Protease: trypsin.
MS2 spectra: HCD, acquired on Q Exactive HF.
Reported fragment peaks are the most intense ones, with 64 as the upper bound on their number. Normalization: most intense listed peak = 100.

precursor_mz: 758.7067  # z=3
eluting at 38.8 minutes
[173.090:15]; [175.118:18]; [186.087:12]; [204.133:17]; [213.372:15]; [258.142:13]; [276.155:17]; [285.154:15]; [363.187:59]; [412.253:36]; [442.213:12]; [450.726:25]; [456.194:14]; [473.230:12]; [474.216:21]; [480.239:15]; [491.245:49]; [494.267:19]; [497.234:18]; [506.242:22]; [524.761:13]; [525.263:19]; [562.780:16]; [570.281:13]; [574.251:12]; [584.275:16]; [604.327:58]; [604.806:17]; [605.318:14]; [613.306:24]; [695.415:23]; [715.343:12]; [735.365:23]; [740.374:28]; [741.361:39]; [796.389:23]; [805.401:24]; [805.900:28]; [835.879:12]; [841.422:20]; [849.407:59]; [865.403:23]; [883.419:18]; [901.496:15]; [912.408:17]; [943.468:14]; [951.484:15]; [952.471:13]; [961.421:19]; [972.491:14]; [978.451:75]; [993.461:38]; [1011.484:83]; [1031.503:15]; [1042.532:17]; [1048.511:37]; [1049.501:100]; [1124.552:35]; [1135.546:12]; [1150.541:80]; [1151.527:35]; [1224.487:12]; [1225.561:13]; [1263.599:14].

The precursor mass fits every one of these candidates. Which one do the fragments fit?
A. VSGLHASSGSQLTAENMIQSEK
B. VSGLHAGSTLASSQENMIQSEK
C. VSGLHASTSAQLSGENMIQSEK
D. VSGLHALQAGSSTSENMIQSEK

Answer: A

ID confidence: almost certain, 99%
Fragment assignments:
y2: 276.155
y3: 363.187
y4: 491.245
y5: 604.327
y6: 735.365
y7: 849.407
y8: 978.451
y9: 1049.501
y10: 1150.541
y11: 1263.599
b5: 494.267
b9: 796.389
b10: 883.419
b10^2: 442.213
b11: 1011.484
b11^2: 506.242
b12: 1124.552
b12^2: 562.780
b13^2: 613.306
b17^2: 835.879
y2-H2O: 258.142
y3-H2O^2: 173.090
y4-H2O: 473.230
y4-NH3: 474.216
y8-NH3: 961.421
b10-H2O: 865.403
b11-H2O: 993.461
b11-H2O^2: 497.234
b13-NH3^2: 604.806